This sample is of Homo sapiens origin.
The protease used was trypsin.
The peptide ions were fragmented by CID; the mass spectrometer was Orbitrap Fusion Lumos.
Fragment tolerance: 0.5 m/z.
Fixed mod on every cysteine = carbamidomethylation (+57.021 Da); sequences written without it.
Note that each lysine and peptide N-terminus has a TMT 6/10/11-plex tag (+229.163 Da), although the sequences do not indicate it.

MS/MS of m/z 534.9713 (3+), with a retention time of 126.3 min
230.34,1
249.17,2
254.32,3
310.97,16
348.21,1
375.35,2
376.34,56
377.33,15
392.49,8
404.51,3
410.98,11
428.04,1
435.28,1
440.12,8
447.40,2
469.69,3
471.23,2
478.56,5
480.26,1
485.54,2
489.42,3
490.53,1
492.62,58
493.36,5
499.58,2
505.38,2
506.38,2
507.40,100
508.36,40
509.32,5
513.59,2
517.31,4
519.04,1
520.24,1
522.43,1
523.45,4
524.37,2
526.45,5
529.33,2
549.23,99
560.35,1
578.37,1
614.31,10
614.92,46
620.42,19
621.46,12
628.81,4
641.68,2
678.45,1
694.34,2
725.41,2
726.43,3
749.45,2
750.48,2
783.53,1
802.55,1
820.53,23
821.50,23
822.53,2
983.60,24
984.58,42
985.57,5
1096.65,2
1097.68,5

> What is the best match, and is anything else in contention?
QIYDAYIMK (secure)

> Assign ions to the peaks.
- 254.32: y2^2
- 310.97: y3^2
- 375.35: b4^2
- 376.34: y1
- 377.33: y1 iso1
- 392.49: y4^2
- 410.98: b5^2
- 489.42: y2-18
- 492.62: b6^2
- 507.40: y2
- 508.36: y2 iso1
- 549.23: b7^2
- 614.31: b8^2 or y8-18^2
- 620.42: y3
- 749.45: b4
- 783.53: y4
- 820.53: b5
- 983.60: b6
- 1096.65: b7

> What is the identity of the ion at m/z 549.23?
m/z 549.23 is labelled b7^2, which refers to the first 7 residues (QIYDAYI), charge 2+.

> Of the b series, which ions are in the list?
b4, b5, b6 and b7.

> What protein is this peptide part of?
G protein-coupled receptor kinase 3 (GRK3, P35626), residues 107 to 115.